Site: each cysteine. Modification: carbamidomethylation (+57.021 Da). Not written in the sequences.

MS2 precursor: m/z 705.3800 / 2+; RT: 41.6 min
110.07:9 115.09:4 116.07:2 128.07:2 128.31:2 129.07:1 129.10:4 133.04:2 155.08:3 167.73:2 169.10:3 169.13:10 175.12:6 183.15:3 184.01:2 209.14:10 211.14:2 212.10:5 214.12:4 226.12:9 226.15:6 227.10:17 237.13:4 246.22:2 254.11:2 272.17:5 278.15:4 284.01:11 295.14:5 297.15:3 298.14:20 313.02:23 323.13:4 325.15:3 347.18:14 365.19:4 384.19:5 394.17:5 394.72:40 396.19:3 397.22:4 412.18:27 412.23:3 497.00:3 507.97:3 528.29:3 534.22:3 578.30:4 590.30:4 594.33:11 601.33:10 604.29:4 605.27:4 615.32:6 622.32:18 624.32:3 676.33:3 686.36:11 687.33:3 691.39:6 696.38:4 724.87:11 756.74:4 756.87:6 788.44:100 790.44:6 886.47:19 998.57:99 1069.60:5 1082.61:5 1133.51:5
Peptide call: GGPEAPIPPPPQPR
Posterior probability: 99%
Mods: none
Formula: C64H100N18O18
Calculated monoisotopic mass: 1408.7463 Da
Error: -0.6 ppm
Matched intensity: 60%
Bond coverage: 8 of 13
From protein: Zyxin (ZYX, Q15942)
Residues: 125-138
Taxon: Homo sapiens
Fragment ions:
155.08 internal GP
169.10 internal AP
175.12 y1
183.15 internal PI-CO
211.14 internal PI
212.10 b3
226.12 internal PQ
227.10 internal PE
272.17 y2
298.14 internal PEA
323.13 b4-H2O
384.19 a5
394.17 b5-H2O
394.72 y7^2+
412.18 b5
594.33 y5
622.32 b7
691.39 y6
788.44 y7
998.57 y9
1069.60 y10

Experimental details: Source organism: Homo sapiens. For these spectra the fragmentation method was HCD.